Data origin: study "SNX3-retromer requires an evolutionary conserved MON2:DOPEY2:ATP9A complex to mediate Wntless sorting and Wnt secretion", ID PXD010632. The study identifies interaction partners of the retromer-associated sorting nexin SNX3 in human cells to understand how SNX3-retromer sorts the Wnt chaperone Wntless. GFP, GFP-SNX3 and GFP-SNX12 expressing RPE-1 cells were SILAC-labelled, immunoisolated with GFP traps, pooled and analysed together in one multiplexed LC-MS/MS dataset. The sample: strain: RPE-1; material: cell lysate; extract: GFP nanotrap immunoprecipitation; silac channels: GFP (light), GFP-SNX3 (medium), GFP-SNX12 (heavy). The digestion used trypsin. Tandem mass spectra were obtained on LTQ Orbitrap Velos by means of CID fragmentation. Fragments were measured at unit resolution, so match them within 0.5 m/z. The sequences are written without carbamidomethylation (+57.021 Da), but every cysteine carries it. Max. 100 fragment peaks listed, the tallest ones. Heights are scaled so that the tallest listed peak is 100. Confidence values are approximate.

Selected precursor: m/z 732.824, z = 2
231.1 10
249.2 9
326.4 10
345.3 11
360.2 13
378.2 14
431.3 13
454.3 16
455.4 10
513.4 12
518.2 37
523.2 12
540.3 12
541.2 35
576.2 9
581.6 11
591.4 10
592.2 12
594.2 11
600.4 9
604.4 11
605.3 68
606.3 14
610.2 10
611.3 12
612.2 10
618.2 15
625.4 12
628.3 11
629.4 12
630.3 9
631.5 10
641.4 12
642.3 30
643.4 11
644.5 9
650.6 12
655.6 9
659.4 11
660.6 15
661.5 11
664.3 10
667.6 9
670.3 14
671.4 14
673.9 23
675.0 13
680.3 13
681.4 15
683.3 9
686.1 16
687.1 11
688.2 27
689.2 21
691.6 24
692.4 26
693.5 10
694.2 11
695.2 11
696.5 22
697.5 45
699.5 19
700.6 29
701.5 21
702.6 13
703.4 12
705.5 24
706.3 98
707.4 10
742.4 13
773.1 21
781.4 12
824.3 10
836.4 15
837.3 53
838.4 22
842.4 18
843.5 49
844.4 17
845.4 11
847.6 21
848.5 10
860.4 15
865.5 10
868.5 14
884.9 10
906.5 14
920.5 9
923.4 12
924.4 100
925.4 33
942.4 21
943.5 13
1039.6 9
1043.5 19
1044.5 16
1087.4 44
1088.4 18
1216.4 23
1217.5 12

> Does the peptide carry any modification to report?
Yes, the peptide carries oxidation on M11 and a heavy SILAC label on R12.

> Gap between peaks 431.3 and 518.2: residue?
Peak-to-peak difference 86.9; matches serine (S), residue mass 87.0.

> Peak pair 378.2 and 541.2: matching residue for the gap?
The gap is 163.0, which matches tyrosine (Y), residue mass 163.1.

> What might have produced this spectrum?
FTEYSMTSSVM(+15.99)R(+10.01)
Confidence in the match: high, 99%

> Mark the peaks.
231.1: b2-H2O | 249.2: b2 | 378.2: b3 | 431.3: y3 | 518.2: y4 | 523.2: b4-H2O | 541.2: b4 | 605.3: y5 | 606.3: y5 13C | 610.2: b5-H2O | 628.3: b5 | 659.4: y11(2+) | 706.3: y6 | 707.4: y6 13C | 837.3: y7 | 838.4: y7 13C | 860.4: b7 | 924.4: y8 | 925.4: y8 13C | 1087.4: y9 | 1088.4: y9 13C

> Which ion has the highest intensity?
The signal at m/z 924.4 is annotated y8: the last 8 residues (SMTSSVMR), charge 1+.

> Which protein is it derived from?
Protein LTV1 homolog (LTV1, Q96GA3), residues 240 to 251.

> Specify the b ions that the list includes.
b2, b3, b4, b5 and b7.

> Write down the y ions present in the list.
y3, y4, y5, y6, y7, y8, y9 and y11.